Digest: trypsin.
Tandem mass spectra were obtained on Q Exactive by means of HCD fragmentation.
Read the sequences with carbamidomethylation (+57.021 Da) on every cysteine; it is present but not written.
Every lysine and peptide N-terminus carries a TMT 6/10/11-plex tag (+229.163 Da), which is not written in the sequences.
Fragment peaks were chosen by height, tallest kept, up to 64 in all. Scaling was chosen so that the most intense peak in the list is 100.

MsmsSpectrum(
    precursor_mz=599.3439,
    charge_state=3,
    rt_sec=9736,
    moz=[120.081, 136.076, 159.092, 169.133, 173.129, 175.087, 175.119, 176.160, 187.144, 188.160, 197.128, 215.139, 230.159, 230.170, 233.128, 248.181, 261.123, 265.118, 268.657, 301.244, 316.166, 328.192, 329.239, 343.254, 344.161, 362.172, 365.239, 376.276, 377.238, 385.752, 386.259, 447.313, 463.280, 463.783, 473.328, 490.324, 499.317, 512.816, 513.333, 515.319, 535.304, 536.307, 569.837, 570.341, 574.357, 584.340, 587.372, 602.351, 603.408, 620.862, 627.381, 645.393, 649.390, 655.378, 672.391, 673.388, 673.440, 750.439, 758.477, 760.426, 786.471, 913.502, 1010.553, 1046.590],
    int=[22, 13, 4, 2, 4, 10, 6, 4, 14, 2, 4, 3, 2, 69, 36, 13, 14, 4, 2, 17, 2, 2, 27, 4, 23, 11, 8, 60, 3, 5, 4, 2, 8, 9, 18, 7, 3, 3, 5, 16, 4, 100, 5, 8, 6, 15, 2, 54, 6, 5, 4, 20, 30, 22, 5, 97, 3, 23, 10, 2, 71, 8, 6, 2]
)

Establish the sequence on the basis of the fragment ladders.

The uncharged mass of the precursor at m/z 599.3439 (3+) is 1795.010 Da.

y ladder, read from the C-terminal end, beginning with water plus a proton (19.018):
y1 376.276: +357.258 = K(+229.16)
y2 536.307: +160.031 = C(+57.02)
y3 649.390: +113.083 = L/I
y4 750.439: +101.049 = T
y5 913.502: +163.063 = Y
y6 1010.553: +97.051 = P
Difference between MH+ and the last y ion: 785.46 = an unresolved gap

The b-ion series, read from the N-terminus, with a start of 1.007 (one proton):
b1 329.239: +328.232 = V with the terminal +229.16
b2 515.319: +186.080 = W
b3 602.351: +87.032 = S
b4 673.388: +71.037 = A
b5 786.471: +113.083 = L/I
b7 1046.590: +260.119 = perhaps L/I + M(+15.99), or P + Y (order unknown)

The matching peptide is VWSALPYTICK; 1795.011 Da is its calculated mass. The masses do not tell L from I, so that choice is not read from the ladders.

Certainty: 99%
Annotated peaks: {"imm Y": 136.076, "imm W": 159.092, "int(TI-CO)": 187.144, "int(TI-H2O)": 197.128, "int(TI)": 215.139, "tag ion": 230.170, "int(PY-CO)": 233.128, "int(PY)": 261.123, "int(YT)": 265.118, "y2(2+)": 268.657, "a1": 301.244, "b1": 329.239, "int(PYT-H2O)": 344.161, "int(PYT)": 362.172, "y1": 376.276, "b2": 515.319, "y2": 536.307, "a3": 574.357, "b3-H2O": 584.340, "b3": 602.351, "a4": 645.393, "y3": 649.390, "b4-H2O": 655.378, "b4": 673.388, "y4": 750.439, "a5": 758.477, "b5": 786.471, "y5": 913.502, "y6": 1010.553, "b7": 1046.590}